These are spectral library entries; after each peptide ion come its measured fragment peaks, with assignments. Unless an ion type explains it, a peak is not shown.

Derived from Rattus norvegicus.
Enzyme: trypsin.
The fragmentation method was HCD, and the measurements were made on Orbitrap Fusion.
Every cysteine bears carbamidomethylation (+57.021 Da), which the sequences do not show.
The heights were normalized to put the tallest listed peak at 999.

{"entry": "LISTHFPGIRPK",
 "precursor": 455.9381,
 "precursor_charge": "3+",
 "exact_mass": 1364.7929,
 "mz": [110.071, 120.081, 129.102, 130.086, 147.113, 161.092, 171.076, 189.087, 199.180, 201.124, 227.176, 239.113, 244.165, 257.139, 285.134, 308.133, 326.145, 334.215, 341.191, 386.181, 400.267, 407.755, 424.266, 439.230, 473.213, 476.280, 524.322, 526.798, 534.307, 552.320, 561.313, 570.315, 617.856, 626.861, 650.405, 667.424, 681.370, 796.450, 797.471, 814.496, 951.552],
 "intensity": [161, 146, 25, 11, 23, 11, 29, 11, 526, 18, 76, 29, 29, 56, 117, 56, 272, 79, 15, 21, 21, 14, 32, 39, 144, 135, 14, 37, 49, 39, 21, 370, 18, 186, 22, 999, 29, 21, 22, 273, 37],
 "assignment": ["imm(H)", "imm(F)", "y1-H2O", "y1-NH3", "y1", "internal ST-CO", "internal ST-H2O", "internal ST", "a2", "internal IS", "b2", "internal TH", "y2", "internal HF-CO", "internal HF", "internal STH-H2O", "internal STH", "y6²⁺", "b6-H2O²⁺", "internal THF", "y3", "y7²⁺", "internal PGIR", "internal ISTH", "internal STHF", "y8²⁺", "a5", "y9²⁺", "b5-H2O", "b5", "y10-H2O²⁺", "y10²⁺", "y11-H2O²⁺", "y11²⁺", "y6-NH3", "y6", "b6-H2O", "b7", "y7-NH3", "y7", "y8"]}
Reliability: 99%

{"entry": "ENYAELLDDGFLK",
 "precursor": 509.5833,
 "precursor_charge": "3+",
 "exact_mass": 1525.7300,
 "mz": [120.081, 129.102, 130.086, 136.076, 147.113, 201.087, 201.123, 207.112, 226.085, 229.119, 235.108, 244.093, 260.197, 261.158, 278.113, 314.173, 320.123, 364.150, 389.150, 407.156, 407.263, 460.183, 464.291, 478.193, 579.317, 589.230, 607.237, 676.331, 694.340, 703.288, 720.318, 807.431],
 "intensity": [221, 130, 50, 221, 135, 96, 60, 90, 62, 101, 82, 111, 197, 59, 54, 74, 88, 61, 307, 202, 68, 137, 258, 136, 437, 80, 212, 99, 999, 74, 107, 260],
 "assignment": ["imm(F)", "y1-H2O", "y1-NH3", "imm(Y)", "y1", "internal AE", "internal LD-CO", "internal YA-CO", "b2-H2O", "internal LD", "internal YA", "b2", "y2", "internal FL", "internal NY", "internal AEL", "internal DGF", "internal YAE", "b3-H2O", "b3", "y3", "b4-H2O", "y4", "b4", "y5", "b5-H2O", "b5", "y6-H2O", "y6", "b6-NH3", "b6", "y7"]}
Reliability: 99%

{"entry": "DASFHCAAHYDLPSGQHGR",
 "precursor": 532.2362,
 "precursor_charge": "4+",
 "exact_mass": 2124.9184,
 "mz": [110.071, 120.081, 136.076, 159.076, 175.119, 185.104, 187.071, 207.113, 232.141, 235.107, 242.115, 256.093, 274.104, 277.645, 279.097, 352.175, 369.199, 369.685, 395.151, 426.228, 487.195, 497.258, 499.203, 527.739, 527.984, 554.282, 556.264, 558.232, 565.269, 569.261, 633.801, 638.245, 641.315, 647.295, 694.787, 718.271, 738.363, 784.861, 851.448, 860.337, 966.463, 997.378],
 "intensity": [999, 280, 215, 787, 99, 211, 386, 124, 213, 322, 69, 122, 138, 122, 200, 74, 414, 747, 66, 157, 74, 109, 117, 133, 258, 161, 91, 135, 85, 189, 173, 451, 381, 149, 228, 91, 822, 119, 93, 231, 126, 75],
 "assignment": ["imm(H)", "imm(F)", "imm(Y)", "a2", "y1", "y3²⁺", "b2", "internal SF-CO", "y2", "internal SF", "internal PSG", "b3-H2O", "b3", "y5²⁺", "internal YD", "y3-NH3", "y3", "y7²⁺", "b7²⁺", "y8²⁺", "internal AHYD", "y4", "b9²⁺", "precursor-H2O⁴⁺", "precursor-NH3⁴⁺", "y5", "y10-H2O²⁺", "b5", "y10²⁺", "y15³⁺", "y11²⁺", "b11²⁺", "y6", "y17³⁺", "b12²⁺", "b6", "y7", "y14²⁺", "y8", "b8", "y9", "b9"]}
Reliability: 99%

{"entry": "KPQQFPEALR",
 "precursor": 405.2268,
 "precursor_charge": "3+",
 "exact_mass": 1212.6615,
 "mz": [120.081, 158.093, 175.119, 199.108, 226.155, 227.103, 257.124, 271.177, 284.166, 288.204, 293.171, 298.141, 336.203, 337.190, 354.176, 354.218, 359.241, 366.706, 464.262, 465.246, 470.273, 482.272, 488.283, 567.323, 568.312, 585.335, 601.344, 611.331, 612.316, 629.340],
 "intensity": [999, 22, 137, 64, 136, 67, 25, 24, 52, 51, 311, 40, 37, 45, 69, 48, 228, 19, 63, 197, 134, 305, 297, 25, 33, 759, 22, 24, 80, 236],
 "assignment": ["imm(F)", "y1-NH3", "y1", "internal PE-CO", "b2", "internal PE", "internal QQ", "y2-NH3", "y5-H2O²⁺", "y2", "y5²⁺", "internal PEA", "b3-H2O", "b3-NH3", "internal PQQ", "b3", "y3", "y6²⁺", "b4-H2O", "b4-NH3", "y4-H2O", "b4", "y4", "y5-H2O", "y5-NH3", "y5", "a5", "b5-H2O", "b5-NH3", "b5"]}
Reliability: 99%

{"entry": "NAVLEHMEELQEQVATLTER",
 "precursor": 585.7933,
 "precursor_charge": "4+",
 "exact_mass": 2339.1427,
 "mz": [158.092, 175.119, 186.087, 240.097, 258.109, 285.158, 405.211, 518.292, 527.236, 583.776, 619.340, 647.802, 672.364, 690.378, 712.325, 771.440, 789.442, 917.495, 1053.474, 1166.556, 1294.611],
 "intensity": [310, 230, 422, 180, 248, 189, 175, 223, 103, 100, 667, 79, 195, 999, 89, 94, 477, 81, 397, 304, 79],
 "assignment": ["a2", "y1", "b2", "internal QE-H2O", "internal QE", "b3", "y3", "y4", "b9²⁺", "b10²⁺", "y5", "b11²⁺", "y6-H2O", "y6", "b12²⁺", "y7-H2O", "y7", "y8", "b9", "b10", "b11"]}
Reliability: 99%